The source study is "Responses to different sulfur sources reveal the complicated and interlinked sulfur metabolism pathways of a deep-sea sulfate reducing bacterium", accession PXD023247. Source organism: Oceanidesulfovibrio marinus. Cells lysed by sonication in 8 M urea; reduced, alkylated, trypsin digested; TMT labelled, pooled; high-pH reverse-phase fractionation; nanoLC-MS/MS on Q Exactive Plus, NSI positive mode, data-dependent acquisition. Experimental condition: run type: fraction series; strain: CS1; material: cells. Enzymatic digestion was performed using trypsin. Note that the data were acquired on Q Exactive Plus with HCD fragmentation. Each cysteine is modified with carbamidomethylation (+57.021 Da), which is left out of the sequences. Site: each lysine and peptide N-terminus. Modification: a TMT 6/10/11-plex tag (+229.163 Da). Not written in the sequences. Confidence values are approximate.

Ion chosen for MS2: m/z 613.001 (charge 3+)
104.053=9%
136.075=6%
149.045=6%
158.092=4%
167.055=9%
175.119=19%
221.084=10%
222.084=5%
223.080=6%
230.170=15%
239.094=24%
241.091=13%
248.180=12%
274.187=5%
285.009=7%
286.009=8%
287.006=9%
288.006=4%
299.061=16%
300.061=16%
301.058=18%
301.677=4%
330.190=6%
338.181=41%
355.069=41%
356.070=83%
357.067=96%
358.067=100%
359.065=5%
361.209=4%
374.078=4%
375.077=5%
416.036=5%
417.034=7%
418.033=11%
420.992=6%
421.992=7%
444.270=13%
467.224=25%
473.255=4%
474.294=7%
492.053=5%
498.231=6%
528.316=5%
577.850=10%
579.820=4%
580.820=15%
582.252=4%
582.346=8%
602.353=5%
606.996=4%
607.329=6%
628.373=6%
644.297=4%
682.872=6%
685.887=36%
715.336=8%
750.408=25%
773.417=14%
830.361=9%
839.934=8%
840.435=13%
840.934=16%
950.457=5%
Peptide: NEGKPAVTN(deam)EYR (prob. 99%)
Monoisotopic mass: 1835.9783 Da
Matched intensity: 26%
Cleavages seen: 8 of 11
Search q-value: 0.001
Precursor neutral mass: 1835.981 Da
Residues whose order the peaks leave open: N1-E2, G3-K4, P5-A6
Fragment annotation: 136.075 = imm. Y; 158.092 = y1-NH3; 175.119 = y1; 230.170 = intact tag; 338.181 = y2; 444.270 = b4++; 467.224 = y3; 473.255 = b2; 528.316 = b6++; 577.850 = b7++; 582.252 = y4; 606.996 = precursor-H2O+++; 607.329 = precursor-NH3+++; 628.373 = b8++; 682.872 = y10++; 685.887 = b9++; 750.408 = b10++; 950.457 = y8